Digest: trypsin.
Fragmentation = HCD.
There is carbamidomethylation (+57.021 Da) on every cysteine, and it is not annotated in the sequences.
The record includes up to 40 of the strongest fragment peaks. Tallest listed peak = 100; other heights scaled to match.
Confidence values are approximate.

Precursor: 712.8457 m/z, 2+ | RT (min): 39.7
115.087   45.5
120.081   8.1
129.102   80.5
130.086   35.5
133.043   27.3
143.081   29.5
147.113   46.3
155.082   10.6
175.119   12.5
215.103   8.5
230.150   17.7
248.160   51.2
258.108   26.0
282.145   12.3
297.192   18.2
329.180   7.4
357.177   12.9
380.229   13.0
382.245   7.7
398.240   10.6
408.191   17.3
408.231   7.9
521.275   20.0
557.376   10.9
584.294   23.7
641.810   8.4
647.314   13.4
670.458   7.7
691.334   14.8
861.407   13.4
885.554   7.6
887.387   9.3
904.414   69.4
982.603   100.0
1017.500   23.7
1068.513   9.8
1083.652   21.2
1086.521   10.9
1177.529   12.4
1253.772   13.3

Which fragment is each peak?
147.113: y1 | 248.160: y2 | 408.191: y3 | 521.275: y4 | 1068.513: y8 | 584.294: y9 2+ | 641.810: y10 2+ | 143.081: b1 | 258.108: b2 | 357.177: b3 | 904.414: b7 | 1017.500: b8 | 1177.529: b9 | 129.102: y1-H2O | 130.086: y1-NH3 | 230.150: y2-H2O | 887.387: b7-NH3 | 115.087: a1 | 329.180: a3 | 215.103: internal-DV | 120.081: immonium F | 133.043: immonium C(cam)

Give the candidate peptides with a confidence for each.
1) [Carbamyl]-VDVFREDLCTK	99%

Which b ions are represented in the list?
b1, b2, b3, b7, b8 and b9.